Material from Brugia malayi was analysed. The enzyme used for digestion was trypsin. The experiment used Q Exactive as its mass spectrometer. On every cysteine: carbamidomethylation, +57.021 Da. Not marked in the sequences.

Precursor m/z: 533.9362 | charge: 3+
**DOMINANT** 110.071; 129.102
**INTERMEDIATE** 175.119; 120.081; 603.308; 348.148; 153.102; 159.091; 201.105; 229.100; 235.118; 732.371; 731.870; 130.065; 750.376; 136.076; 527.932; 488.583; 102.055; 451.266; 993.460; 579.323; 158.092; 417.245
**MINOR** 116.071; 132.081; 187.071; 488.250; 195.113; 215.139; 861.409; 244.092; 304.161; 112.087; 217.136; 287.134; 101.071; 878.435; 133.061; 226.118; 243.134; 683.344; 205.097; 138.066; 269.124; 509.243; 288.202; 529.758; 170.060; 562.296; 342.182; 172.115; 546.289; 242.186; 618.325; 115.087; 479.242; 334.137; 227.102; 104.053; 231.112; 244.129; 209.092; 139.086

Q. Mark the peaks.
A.
ion	m/z
immonium H	110.07
y1	175.12
immonium F	120.08
y5	603.31
b3-H2O	348.15
internal PM-CO	201.11
internal PM	229.10
b2	235.12
y6-H2O	732.37
y12 2+	731.87
y6	750.38
precursor-H2O 3+	527.93
y12 3+ isotope	488.58
immonium E	102.06
y8	993.46
y1-NH3	158.09
y3	417.25
internal GE	187.07
y12 3+	488.25
internal EI-CO	215.14
y7-NH3	861.41
internal DQ	244.09
y2	304.16
immonium R-NH3	112.09
y2-NH3	287.13
immonium Q	101.07
y7	878.44
internal EI	243.13
y11 2+	683.34
internal FG	205.10
internal PMI	342.18
y4	546.29
internal IK	242.19
b4	479.24
internal FGE	334.14
immonium M	104.05
internal KD	244.13

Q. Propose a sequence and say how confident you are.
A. HPMIKDQFGEIER
Match confidence: firm, 99%